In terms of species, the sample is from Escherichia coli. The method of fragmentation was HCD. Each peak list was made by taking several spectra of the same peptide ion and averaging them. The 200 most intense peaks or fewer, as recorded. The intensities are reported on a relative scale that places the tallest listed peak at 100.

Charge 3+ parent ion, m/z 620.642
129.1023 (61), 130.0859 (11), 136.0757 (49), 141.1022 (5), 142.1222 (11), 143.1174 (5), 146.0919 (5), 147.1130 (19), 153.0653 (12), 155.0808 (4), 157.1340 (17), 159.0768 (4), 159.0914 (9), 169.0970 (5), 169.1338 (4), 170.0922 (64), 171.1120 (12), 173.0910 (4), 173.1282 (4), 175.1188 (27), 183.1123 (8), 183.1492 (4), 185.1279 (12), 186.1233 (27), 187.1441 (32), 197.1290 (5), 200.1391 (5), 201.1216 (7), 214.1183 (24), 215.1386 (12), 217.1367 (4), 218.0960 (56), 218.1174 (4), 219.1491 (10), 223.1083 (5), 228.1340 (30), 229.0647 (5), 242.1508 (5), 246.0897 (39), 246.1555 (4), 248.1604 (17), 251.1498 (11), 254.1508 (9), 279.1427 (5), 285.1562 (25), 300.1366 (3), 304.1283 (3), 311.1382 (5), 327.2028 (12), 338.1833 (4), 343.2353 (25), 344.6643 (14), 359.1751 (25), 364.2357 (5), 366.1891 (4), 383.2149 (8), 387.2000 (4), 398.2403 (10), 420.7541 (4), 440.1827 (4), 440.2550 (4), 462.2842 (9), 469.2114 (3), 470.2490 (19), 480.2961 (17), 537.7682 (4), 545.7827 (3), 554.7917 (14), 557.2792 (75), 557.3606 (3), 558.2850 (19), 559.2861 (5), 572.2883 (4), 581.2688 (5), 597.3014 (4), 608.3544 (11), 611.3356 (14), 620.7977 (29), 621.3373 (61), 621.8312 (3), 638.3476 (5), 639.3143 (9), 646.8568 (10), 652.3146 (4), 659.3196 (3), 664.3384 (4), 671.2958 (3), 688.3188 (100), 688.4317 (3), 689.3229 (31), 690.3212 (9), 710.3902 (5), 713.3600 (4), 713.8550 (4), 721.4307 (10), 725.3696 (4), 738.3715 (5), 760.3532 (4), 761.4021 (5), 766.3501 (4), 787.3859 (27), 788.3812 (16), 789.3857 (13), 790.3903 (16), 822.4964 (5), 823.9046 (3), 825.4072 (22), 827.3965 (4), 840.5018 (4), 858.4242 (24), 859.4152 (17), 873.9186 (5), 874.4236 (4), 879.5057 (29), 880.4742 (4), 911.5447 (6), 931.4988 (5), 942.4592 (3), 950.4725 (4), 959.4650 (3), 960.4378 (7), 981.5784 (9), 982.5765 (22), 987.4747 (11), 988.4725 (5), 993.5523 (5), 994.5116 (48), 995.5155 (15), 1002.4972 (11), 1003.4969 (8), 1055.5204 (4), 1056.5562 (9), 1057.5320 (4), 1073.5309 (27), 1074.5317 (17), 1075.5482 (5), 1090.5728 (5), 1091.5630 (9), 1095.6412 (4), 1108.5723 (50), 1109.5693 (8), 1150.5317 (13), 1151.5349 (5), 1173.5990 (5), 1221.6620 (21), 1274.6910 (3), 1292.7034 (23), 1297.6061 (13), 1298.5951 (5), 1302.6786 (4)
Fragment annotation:
ion	m/z
imm(Y)	136.0757
y1	175.1188
a2	187.1441
b2-H2O	197.1290
b2	215.1386
y2	246.1555
b3-H2O	254.1508
y5++	279.1427
y6++	344.6643
y3-NH3	366.1891
y3	383.2149
int FYE	440.1827
y4	470.2490
y5	557.2792
y5 M+1	558.2850
y5 M+2	559.2861
b11++	652.3146
y6-NH3	671.2958
y6	688.3188
y6 M+1	689.3229
y6 M+2	690.3212
b6	710.3902
y12++	713.3600
y12++ M+1	713.8550
y7	787.3859
y7 M+1	788.3812
y7 M+2	789.3857
y8	858.4242
y8 M+1	859.4152
y15++	873.9186
y15++ M+1	874.4236
y9	987.4747
y9 M+1	988.4725
b8	1002.4972
b8 M+1	1003.4969
b9-H2O	1055.5204
b9	1073.5309
b9 M+1	1074.5317
b9 M+2	1075.5482
y10	1150.5317
y10 M+1	1151.5349
y11	1297.6061
y11 M+1	1298.5951
Best match: LTGYKFYEAVMSSHAR, probability 0.99
Mods: none | Theoretical neutral mass: 1858.9036 Da | Bonds covered: 14 of 15 | Protein match: Ribonuclease R (rnr, P21499) | Location: 365-380 | Organism: Escherichia coli | Residues the ladder does not order: G3-Y4